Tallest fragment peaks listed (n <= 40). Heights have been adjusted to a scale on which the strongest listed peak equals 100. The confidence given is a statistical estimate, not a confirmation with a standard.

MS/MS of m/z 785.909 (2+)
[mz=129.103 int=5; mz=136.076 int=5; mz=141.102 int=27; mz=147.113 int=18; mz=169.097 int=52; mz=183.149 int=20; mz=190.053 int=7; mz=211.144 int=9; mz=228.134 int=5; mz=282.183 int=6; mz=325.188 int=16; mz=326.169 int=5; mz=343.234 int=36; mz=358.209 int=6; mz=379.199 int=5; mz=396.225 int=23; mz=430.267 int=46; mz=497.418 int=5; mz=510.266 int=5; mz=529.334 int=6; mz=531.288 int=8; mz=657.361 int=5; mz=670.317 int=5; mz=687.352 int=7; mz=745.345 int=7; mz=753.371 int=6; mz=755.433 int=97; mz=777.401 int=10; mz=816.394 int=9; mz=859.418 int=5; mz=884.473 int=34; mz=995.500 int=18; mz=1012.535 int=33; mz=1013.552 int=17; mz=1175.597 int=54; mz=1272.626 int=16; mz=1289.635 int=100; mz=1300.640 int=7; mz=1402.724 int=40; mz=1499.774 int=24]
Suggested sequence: APINYQEPEVSPVK - 0.99
Modified residues: none
Chemical formula: C71H111N17O23
Theoretical neutral mass: 1569.8039 Da
Stretches of unproven order: P8-E9, P12-V13
Fragment assignments: 147.113 y1 | 343.234 y3 | 430.267 y4 | 529.334 y5 | 755.433 y7 | 884.473 y8 | 1012.535 y9 | 1175.597 y10 | 1289.635 y11 | 1402.724 y12 | 1499.774 y13 | 169.097 b2 | 282.183 b3 | 396.225 b4 | 687.352 b6 | 816.394 b7 | 129.103 y1-H2O | 995.500 y9-NH3 | 1272.626 y11-NH3 | 379.199 b4-NH3 | 670.317 b6-NH3 | 141.102 a2 | 777.401 prec-NH3(2+) | 183.149 internal-PI-CO | 211.144 internal-PI | 228.134 internal-IN | 325.188 internal-PIN | 326.169 internal-PEV | 136.076 immonium Y

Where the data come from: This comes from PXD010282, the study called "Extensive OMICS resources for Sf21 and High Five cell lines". Species in the dataset: Spodoptera frugiperda and Trichoplusia ni. Experimental condition: strain: High Five; material: cells; extract: tryptic peptides, high pH reversed-phase prefractionated; method: MaxQuant Andromeda peak list, HCD FTMS. Proteins were subjected to digestion with trypsin. These are deconvoluted peaks, so an ion of higher charge, the precursor included, can appear at its 1+ m/z.